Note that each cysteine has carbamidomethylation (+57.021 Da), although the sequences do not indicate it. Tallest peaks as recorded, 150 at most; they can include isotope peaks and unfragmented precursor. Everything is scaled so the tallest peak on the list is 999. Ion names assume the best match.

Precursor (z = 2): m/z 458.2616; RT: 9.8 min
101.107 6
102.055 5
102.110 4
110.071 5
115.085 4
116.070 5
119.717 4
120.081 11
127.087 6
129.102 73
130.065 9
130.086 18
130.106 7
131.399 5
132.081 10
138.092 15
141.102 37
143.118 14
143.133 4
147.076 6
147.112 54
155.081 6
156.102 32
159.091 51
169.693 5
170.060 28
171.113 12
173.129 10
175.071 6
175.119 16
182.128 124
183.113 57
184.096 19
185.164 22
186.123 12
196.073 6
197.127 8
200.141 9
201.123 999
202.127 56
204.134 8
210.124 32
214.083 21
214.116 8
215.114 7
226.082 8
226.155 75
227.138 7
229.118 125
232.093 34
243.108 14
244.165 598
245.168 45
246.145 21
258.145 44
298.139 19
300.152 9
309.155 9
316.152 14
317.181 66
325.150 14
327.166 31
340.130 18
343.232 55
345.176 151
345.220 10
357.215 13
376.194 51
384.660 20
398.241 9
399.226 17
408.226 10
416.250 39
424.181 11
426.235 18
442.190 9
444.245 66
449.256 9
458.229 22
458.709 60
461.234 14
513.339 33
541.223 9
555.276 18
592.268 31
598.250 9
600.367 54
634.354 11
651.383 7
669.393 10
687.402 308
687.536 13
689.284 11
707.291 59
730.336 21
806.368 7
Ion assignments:
m/z 147.112: y(1)
m/z 244.165: y(2)
m/z 343.232: y(3)
m/z 513.339: y(5)
m/z 600.367: y(6)
m/z 687.402: y(7)
m/z 229.118: b(2)
m/z 316.152: b(3)
m/z 129.102: y(1)-H2O
m/z 130.086: y(1)-NH3
m/z 226.155: y(2)-H2O
m/z 227.138: y(2)-NH3
m/z 669.393: y(7)-H2O
m/z 298.139: b(3)-H2O
m/z 442.190: b(5)-H2O
m/z 555.276: b(6)-H2O
m/z 201.123: a(2)
m/z 449.256: p-H2O²⁺
m/z 143.118: int. GL-CO
m/z 147.076: int. SS-CO
m/z 171.113: int. GL
m/z 175.071: int. SS
m/z 197.127: int. VP
m/z 214.083: int. SSG-H2O
m/z 232.093: int. SSG
m/z 258.145: int. SGL
m/z 345.176: int. LSSG
m/z 357.215: int. SGLV
m/z 101.107: imm K
m/z 130.106: y(1)-H2O+i
m/z 202.127: a(2)+i
m/z 245.168: y(2)+i
Match: DLSSGLVPK
Chance of being right: 99%
Not ruled out: nothing close
Molecular formula: C40H70N10O14
Monoisotopic mass: 914.5073 Da
Mass error: +1.5 ppm
Explained intensity: 69%
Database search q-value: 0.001
Observed mass: 914.509 Da

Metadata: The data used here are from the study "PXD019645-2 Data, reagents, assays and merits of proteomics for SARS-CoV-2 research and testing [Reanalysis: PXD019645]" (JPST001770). Digestion protease: trypsin. Instrument of acquisition: Orbitrap Fusion Lumos.